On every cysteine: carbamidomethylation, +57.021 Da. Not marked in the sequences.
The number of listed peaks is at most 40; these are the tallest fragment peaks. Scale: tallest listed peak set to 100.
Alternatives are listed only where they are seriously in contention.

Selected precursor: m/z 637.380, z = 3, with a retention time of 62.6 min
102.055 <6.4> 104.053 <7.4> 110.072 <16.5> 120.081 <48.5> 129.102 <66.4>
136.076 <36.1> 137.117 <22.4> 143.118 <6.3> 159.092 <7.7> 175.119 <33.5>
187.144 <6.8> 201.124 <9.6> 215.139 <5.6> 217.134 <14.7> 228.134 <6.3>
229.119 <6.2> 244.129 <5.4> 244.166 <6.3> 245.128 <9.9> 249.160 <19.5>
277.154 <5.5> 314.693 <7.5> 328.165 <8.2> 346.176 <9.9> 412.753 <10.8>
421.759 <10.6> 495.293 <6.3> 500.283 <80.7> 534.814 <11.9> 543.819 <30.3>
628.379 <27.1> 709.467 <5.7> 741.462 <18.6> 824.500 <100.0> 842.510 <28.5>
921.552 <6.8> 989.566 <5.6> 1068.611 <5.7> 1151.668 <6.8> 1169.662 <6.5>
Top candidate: INIRVLDPFTIKPLDR (0.99)
Formula: C88H148N24O23; Calculated mass: 1909.1149 Da; Explained intensity: 74%; Bond coverage: 10 of 15; Taxon: Homo sapiens; Precursor neutral mass: 1909.118 Da
Ions assigned: 120.081 is F immonium; 175.119 is y1; 187.144 is internal-TI-CO; 201.124 is internal-LD-CO; 215.139 is internal-TI; 217.134 is internal-PF-CO; 228.134 is b2; 229.119 is internal-LD; 245.128 is internal-PF; 249.160 is b4(2+); 314.693 is y5(2+); 328.165 is internal-PFT-H2O; 346.176 is internal-PFT; 412.753 is b7(2+); 421.759 is y7(2+); 495.293 is y8(2+); 500.283 is y4; 534.814 is b9(2+); 543.819 is y9(2+); 628.379 is y5; 709.467 is b6; 741.462 is y6; 824.500 is b7; 842.510 is y7; 921.552 is b8; 1068.611 is b9; 1151.668 is b10-H2O; 1169.662 is b10

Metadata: The material is from Homo sapiens. Sample details: material: cell lysate; method: SILAC, Q Exactive; silac pair: MCF-10A vs MCF-7. Protease: trypsin. These are HCD spectra.